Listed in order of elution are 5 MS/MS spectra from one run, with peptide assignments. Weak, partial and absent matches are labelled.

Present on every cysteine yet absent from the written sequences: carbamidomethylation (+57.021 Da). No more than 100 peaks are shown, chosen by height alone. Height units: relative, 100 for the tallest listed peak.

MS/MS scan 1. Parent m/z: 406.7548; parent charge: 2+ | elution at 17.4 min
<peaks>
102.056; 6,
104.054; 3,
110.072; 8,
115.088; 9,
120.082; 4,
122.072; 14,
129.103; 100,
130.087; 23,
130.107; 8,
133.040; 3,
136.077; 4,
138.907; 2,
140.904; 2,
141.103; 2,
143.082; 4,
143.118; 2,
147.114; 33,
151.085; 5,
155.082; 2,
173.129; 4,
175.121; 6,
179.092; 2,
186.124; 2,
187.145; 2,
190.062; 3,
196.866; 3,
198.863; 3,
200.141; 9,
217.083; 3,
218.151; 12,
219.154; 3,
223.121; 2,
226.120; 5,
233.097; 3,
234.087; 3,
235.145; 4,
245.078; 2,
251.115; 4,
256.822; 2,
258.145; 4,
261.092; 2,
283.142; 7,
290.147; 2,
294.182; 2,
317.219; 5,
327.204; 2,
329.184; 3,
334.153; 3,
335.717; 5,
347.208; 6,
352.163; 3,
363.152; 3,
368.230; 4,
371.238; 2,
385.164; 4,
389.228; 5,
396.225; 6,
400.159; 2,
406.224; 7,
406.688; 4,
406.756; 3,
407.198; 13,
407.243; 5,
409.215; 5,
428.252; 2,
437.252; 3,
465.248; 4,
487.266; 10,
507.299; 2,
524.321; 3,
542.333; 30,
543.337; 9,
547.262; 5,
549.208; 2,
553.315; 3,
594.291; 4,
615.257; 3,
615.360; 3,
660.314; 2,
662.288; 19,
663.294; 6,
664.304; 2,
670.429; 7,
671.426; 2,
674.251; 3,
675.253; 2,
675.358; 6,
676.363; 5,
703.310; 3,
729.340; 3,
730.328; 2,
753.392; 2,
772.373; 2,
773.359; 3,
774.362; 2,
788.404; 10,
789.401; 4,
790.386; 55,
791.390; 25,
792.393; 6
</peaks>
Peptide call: AAKPQGIK
Reliability: high, 98%
Mass error: +4.3 ppm
Order not shown by the fragments: none
Assignments:
y1-H2O 129.103
y1 147.114
y5 542.333
y1-NH3 130.087
y5 M+1 543.337
a2 115.088
y1-H2O M+1 130.107
y6 670.429
internal PQG 283.142
internal PQGI 396.225
y3 317.219
y6²⁺ 335.717
b2 143.082
b4 368.230
precursor²⁺ 406.756
b6 553.315
y6-NH3²⁺ 327.204
y7²⁺ 371.238
y4-NH3 428.252

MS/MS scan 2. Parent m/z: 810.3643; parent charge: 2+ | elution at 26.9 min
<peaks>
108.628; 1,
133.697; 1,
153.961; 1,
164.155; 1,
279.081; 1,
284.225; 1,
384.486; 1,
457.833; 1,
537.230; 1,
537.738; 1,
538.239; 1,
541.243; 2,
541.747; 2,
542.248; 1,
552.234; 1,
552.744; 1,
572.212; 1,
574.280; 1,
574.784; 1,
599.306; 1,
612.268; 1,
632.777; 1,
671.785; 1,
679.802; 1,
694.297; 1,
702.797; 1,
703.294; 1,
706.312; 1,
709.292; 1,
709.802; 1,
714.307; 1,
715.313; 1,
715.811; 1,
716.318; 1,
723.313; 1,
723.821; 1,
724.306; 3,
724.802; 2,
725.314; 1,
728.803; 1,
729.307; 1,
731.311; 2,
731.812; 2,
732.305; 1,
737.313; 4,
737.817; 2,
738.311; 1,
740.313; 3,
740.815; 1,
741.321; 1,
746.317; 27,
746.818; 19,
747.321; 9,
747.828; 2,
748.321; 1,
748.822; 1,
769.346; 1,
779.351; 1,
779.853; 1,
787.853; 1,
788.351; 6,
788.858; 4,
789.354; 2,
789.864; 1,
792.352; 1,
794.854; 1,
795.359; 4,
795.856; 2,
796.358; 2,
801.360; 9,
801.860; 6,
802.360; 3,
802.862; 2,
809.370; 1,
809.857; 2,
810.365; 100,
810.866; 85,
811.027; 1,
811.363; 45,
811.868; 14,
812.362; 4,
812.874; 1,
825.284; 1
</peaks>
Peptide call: no confident match

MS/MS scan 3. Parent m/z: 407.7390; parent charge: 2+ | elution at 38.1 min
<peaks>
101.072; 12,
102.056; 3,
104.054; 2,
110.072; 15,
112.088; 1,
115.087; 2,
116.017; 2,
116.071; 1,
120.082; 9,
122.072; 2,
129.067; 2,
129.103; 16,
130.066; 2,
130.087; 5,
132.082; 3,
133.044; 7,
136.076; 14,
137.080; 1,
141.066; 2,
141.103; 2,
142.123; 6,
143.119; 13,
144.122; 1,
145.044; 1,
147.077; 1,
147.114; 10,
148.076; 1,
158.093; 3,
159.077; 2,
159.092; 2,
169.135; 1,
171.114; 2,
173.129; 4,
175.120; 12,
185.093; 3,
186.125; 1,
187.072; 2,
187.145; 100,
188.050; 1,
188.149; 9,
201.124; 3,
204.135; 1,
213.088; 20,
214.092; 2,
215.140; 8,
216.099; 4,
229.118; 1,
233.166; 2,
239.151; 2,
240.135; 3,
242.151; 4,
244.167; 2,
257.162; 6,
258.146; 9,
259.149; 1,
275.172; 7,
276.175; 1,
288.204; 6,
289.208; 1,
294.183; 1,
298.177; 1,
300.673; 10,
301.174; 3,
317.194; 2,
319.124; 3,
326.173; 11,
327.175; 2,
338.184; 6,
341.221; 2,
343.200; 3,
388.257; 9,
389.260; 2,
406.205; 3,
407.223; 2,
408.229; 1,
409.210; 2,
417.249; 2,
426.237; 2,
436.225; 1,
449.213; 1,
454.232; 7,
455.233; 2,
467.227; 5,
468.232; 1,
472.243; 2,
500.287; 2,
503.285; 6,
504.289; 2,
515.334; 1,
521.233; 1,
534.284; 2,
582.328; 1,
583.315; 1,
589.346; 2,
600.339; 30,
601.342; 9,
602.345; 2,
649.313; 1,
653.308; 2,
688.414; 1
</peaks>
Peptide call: TIPDIQK
Reliability: fairly high, 90%
Mass error: +4.7 ppm
Order not shown by the fragments: T1-I2
Assignments:
a2 187.145
y5 600.339
internal PD 213.088
y1-H2O 129.103
immonium Q 101.072
internal IPD 326.173
y5²⁺ 300.673
y1 147.114
y5 M+1 601.342
a2 M+1 188.149
y3 388.257
y2-NH3 258.146
b2 215.140
internal PDIQ 454.232
y2 275.172
y4 503.285
y2-H2O 257.162
y1-NH3 130.087
internal IQ 242.151
y5²⁺ M+1 301.174
internal PD-CO 185.093
internal DI-CO 201.124
internal PDIQ M+1 455.233
y5 M+2 602.345
internal IPD M+1 327.175
y3 M+1 389.260
internal PD M+1 214.092
y4 M+1 504.289
y2 M+1 276.175
internal DI 229.118
y2-NH3 M+1 259.149
y5-NH3 583.315
b3-H2O 294.183
y5-H2O 582.328

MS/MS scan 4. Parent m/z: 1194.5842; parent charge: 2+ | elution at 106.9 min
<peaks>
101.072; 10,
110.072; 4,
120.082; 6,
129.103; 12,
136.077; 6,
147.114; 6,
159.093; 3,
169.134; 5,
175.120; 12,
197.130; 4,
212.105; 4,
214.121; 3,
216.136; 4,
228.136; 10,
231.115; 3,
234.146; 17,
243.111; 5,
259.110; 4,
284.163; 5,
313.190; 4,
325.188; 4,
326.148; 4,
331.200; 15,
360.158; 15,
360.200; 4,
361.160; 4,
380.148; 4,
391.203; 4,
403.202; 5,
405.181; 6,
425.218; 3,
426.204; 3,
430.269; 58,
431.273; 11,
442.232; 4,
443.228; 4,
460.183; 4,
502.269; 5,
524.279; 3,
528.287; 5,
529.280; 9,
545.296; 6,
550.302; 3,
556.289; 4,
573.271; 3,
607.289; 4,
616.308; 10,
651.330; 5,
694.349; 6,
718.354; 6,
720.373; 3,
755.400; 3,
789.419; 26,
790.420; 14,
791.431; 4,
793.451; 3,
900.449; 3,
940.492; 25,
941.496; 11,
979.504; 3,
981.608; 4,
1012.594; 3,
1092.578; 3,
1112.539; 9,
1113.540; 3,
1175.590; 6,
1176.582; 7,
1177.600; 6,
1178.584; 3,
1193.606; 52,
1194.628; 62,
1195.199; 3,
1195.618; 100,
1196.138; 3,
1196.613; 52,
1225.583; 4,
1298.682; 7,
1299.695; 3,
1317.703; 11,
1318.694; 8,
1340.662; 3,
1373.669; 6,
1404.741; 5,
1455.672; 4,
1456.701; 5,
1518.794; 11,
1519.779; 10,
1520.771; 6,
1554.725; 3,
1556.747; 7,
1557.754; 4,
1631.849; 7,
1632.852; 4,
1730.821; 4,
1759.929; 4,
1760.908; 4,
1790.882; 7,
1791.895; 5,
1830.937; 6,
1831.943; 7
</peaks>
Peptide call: INYSELNVDDIGDPNISPQER
Reliability: fairly high, 90%
Mass error: +12.5 ppm
Order not shown by the fragments: I1-N2, S4-L6, D10-I11, G12-D13, P14-I16, P18-E20
Assignments:
y8 940.492
y1 175.120
y8 M+1 941.496
b2 228.136
y5 616.308
immonium Q 101.072
y4 529.280
y10 1112.539
immonium Y 136.077
y13 1455.672
b3 391.203
y14 1554.725
y10 M+1 1113.540
y12 1340.662
b6 720.373

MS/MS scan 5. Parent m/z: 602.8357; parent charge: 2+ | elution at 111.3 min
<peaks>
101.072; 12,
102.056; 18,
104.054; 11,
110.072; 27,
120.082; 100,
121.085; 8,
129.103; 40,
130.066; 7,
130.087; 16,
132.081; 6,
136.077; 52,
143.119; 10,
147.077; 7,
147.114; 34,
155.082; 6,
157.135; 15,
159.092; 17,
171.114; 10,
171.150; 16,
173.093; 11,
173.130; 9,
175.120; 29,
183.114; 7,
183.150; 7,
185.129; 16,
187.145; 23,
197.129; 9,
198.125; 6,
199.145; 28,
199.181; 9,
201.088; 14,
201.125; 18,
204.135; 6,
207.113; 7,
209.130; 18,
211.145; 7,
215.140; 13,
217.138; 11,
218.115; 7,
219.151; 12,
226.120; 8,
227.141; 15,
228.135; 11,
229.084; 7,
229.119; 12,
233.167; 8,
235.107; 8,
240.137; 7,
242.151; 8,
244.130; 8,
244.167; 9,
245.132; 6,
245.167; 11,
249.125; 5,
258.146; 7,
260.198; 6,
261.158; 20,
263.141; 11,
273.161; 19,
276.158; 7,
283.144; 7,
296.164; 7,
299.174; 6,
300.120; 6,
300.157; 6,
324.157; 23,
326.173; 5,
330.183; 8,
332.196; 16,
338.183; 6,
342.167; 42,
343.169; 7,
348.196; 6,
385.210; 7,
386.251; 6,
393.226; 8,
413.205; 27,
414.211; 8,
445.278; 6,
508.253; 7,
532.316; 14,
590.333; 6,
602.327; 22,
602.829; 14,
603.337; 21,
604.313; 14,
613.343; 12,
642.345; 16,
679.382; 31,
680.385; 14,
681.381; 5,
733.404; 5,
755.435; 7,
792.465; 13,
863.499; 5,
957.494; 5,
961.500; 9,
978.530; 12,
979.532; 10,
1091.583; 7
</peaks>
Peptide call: not identified

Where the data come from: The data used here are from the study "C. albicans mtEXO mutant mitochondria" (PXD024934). The sample was sourced from Candida albicans. Sample details: material: isolated mitochondria; extract: FASP trypsin digest. The protease used was trypsin. Peptides were fragmented with HCD and the spectra were recorded on LTQ Orbitrap Elite.